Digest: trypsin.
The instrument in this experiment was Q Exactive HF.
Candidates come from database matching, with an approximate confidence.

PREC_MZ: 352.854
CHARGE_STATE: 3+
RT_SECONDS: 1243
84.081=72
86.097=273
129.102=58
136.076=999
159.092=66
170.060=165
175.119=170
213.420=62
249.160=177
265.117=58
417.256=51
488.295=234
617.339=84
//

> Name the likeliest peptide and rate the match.
YLYEAGGKR
Certainty: 99%
Could also be: none in contention

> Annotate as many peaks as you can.
* 136.08 = imm Y
* 86.10 = imm L/I
* 488.30 = y5
* 249.16 = a2
* 175.12 = y1
* 617.34 = y6
* 84.08 = imm K-NH3
* 417.26 = y4